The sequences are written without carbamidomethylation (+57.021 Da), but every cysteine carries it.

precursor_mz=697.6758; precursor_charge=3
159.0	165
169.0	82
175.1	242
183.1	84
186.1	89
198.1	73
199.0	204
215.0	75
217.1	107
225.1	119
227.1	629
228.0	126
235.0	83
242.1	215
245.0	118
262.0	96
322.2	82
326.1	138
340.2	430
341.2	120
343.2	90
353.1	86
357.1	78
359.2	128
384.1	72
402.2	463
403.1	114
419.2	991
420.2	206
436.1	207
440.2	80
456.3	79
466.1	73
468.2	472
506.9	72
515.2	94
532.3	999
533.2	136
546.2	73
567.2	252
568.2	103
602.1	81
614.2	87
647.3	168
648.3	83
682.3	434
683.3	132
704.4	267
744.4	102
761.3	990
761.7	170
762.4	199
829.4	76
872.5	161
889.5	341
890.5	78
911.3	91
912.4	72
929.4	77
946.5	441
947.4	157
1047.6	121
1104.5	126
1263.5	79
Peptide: PELQVDFGTGTGQGGDIPFR 99%
Modified residues: none; Explained intensity: 74%; Bond coverage: 17 of 19; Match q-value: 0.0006; Cleavage: one end was not made by the enzyme; Order taken from the database: P1-E2, G8-T9
Labelled peaks: y1 175.1 | y2 322.2 | y3 419.2 | y4 532.3 | y5 647.3 | y6 704.4 | y7 761.3 | y8 889.5 | y9 946.5 | y10 1047.6 | y11 1104.5 | b2 227.1 | b3 340.2 | b4 468.2 | b5 567.2 | b6 682.3 | b7 829.4 | b12 2+ 602.1 | y3-NH3 402.2 | y7-NH3 744.4 | y8-NH3 872.5 | y9-NH3 929.4 | a2 199.0 | a4 440.2 | y10-H2O 2+ or y4-NH3 515.2 | y3-NH3 isotope 403.1 | y3 isotope 420.2 | y4 isotope 533.2 | b5 isotope 568.2 | y5 isotope 648.3 | b6 isotope 683.3 | y8 isotope 890.5 | y9 isotope 947.4

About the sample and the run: The protease here was trypsin. The fragmentation method was HCD. Fragments were measured at unit resolution, so match them within 0.5 m/z.